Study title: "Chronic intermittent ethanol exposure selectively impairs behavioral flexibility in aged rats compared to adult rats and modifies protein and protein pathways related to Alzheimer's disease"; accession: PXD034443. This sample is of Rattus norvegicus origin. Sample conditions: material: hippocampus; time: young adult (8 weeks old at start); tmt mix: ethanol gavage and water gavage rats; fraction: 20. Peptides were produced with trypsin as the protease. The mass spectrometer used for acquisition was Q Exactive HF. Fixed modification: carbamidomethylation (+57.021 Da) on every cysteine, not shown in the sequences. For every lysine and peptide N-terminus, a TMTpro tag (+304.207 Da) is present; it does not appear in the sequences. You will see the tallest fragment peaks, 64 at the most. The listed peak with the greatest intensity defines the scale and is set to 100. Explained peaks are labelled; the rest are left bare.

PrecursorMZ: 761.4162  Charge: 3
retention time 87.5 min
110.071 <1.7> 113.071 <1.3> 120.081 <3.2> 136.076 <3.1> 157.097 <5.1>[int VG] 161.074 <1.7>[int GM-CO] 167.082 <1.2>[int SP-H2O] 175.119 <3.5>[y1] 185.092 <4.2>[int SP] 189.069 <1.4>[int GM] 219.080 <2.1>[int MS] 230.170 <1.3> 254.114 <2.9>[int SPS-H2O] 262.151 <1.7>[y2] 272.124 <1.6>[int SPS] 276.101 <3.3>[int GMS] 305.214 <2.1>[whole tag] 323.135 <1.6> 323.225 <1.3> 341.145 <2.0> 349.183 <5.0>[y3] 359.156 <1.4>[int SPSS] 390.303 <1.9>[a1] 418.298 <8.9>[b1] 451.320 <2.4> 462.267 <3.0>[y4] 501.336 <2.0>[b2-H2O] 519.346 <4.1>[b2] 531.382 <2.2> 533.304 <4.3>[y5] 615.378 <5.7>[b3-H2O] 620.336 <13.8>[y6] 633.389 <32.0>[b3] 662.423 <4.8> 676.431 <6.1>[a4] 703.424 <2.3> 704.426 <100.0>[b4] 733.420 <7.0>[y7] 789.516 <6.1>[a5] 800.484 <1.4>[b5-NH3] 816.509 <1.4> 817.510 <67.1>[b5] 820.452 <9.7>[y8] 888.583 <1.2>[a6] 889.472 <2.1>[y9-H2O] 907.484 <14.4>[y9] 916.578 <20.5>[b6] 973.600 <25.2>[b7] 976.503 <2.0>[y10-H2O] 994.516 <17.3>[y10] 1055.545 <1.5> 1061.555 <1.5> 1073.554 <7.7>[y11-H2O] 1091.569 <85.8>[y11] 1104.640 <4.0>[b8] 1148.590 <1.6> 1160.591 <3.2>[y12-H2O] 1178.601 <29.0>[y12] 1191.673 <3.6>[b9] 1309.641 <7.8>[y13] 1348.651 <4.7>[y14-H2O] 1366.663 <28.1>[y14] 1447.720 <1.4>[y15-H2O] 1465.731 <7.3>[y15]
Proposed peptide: LTNALVGMSPSSSLSALSSR
Match probability: 99%
Also possible: none close
Mods: only the fixed ones
Molecular formula: C90[13C]7H169N25[15N]2O33S
Precursor error: -0.2 ppm
Intensity explained: 95%
Cleavages seen: 19 of 19
From protein: Kinesin-like protein KIF1A (Kif1a, F1M4A4)
Protein positions: 403-422
Neutral mass: 2281.227 Da
Order not fixed by the main ion series: none